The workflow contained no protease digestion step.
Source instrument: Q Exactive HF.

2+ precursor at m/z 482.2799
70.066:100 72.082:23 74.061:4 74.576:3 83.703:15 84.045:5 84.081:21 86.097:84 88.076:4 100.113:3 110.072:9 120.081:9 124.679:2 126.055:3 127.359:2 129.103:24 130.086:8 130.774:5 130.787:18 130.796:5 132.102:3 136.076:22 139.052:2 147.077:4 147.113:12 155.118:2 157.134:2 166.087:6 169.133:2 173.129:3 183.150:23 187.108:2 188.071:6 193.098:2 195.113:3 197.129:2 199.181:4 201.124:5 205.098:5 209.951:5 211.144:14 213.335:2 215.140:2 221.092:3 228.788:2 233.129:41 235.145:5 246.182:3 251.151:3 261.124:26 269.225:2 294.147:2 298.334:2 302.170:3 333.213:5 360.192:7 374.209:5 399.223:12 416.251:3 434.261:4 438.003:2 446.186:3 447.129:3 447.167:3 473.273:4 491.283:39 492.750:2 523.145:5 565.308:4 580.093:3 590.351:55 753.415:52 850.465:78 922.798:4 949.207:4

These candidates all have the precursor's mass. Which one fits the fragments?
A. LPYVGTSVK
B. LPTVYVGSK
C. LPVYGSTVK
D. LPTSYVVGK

A, namely LPYVGTSVK. Matched b and y ions stand at 11 for A, 4 for B, 8 for C and 5 for D.

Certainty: very high
Peak annotations:
- 147.113: y1
- 246.182: y2
- 333.213: y3
- 434.261: y4
- 491.283: y5
- 590.351: y6
- 753.415: y7
- 850.465: y8
- 211.144: b2
- 374.209: b3
- 473.273: b4
- 129.103: y1-H2O
- 130.086: y1-NH3
- 416.251: y4-H2O
- 183.150: a2
- 187.108: int. SV
- 233.129: int. PY-CO
- 261.124: int. PY
- 360.192: int. PYV
- 70.066: imm. P
- 72.082: imm. V
- 74.061: imm. T
- 84.081: imm. K-NH3
- 86.097: imm. L/I
- 136.076: imm. Y